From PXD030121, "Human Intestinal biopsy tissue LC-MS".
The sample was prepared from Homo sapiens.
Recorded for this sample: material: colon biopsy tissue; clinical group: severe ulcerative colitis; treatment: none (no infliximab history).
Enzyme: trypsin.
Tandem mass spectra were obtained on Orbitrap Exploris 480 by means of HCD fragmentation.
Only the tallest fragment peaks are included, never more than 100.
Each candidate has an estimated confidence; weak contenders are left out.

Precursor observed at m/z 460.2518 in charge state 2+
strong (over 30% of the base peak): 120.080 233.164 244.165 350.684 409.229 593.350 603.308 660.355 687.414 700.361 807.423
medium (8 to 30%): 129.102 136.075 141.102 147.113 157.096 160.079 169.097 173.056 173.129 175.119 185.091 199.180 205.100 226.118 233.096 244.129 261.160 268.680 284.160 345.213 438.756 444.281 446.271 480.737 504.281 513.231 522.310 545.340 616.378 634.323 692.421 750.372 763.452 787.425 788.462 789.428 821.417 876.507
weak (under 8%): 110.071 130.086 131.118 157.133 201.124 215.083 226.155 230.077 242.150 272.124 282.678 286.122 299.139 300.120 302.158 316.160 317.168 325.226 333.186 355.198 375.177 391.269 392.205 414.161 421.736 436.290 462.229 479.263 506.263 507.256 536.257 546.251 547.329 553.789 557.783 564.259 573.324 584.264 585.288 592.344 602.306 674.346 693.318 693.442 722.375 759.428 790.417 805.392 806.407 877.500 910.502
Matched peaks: 175.119 is y1; 205.100 is a2; 215.083 is b2-H2O; 233.096 is b2; 286.122 is b3-H2O; 316.160 is y3-NH3; 333.186 is y3; 446.271 is y4; 545.340 is y5; 616.378 is y6; 687.414 is y7; 788.462 is y8
Plausible peptides:
#1 MTAAVLGTR | probable
Explained intensity: 13%
Protein match: Pyridoxal-dependent decarboxylase domain-containing protein 1 (PDXDC1, Q6P996)
Protein's organism: Homo sapiens
Cleavage: one end was not made by the enzyme